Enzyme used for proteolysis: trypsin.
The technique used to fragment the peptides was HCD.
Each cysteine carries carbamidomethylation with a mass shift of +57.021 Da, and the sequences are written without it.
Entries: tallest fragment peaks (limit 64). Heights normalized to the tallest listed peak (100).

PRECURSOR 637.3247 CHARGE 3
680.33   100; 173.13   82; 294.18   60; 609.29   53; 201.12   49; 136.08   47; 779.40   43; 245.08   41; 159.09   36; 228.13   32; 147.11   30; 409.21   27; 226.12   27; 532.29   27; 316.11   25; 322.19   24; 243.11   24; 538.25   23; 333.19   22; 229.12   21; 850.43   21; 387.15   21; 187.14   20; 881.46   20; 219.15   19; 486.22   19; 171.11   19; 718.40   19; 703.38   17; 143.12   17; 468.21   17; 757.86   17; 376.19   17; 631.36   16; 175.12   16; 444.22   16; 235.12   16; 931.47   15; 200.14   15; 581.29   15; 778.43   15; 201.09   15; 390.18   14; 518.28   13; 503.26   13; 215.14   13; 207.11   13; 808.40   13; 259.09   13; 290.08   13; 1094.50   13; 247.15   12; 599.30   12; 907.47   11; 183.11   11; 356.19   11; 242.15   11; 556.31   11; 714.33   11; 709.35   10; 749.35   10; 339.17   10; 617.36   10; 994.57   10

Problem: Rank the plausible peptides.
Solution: TVINQFLDEAVAAEDFK
Confidence in the match: confident

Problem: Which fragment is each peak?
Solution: 147.11 (y1), 294.18 (y2), 409.21 (y3), 538.25 (y4), 609.29 (y5), 680.33 (y6), 779.40 (y7), 850.43 (y8), 1094.50 (y10), 201.12 (b2), 556.31 (b5), 703.38 (b6), 183.11 (b2-H2O), 173.13 (a2), 242.15 (AVA internal), 316.11 (DEA internal), 356.19 (INQ internal), 376.19 (FLD internal), 387.15 (AAED internal), 390.18 (NQF internal), 503.26 (INQF internal)

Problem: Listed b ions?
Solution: b2, b5 and b6.

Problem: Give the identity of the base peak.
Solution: At m/z 680.33: y6, corresponding to the last 6 residues (AAEDFK), charge 1+.